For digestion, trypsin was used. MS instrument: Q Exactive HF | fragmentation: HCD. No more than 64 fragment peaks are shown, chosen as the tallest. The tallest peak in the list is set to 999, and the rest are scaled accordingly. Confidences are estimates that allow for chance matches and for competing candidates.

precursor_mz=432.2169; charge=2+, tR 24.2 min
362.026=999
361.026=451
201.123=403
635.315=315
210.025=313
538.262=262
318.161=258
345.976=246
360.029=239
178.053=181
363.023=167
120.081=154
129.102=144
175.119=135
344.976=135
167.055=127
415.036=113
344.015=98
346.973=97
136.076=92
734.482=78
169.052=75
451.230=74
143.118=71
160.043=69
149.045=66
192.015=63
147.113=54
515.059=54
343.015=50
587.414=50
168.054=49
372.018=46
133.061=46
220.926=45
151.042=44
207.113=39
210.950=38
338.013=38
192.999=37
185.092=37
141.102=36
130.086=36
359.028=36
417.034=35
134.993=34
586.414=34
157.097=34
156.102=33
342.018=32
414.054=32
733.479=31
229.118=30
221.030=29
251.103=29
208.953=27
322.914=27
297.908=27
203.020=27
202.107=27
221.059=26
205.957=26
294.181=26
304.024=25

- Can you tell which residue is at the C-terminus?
  The residue is arginine (R).

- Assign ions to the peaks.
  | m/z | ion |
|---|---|
| 175.119 | y1 |
| 451.230 | y3 |
| 538.262 | y4 |
| 635.315 | y5 |
| 318.161 | y5++ |
| 229.118 | b2 |
| 201.123 | a2 |
| 120.081 | imm(F) |

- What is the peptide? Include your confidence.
  DIPSFER (0.90)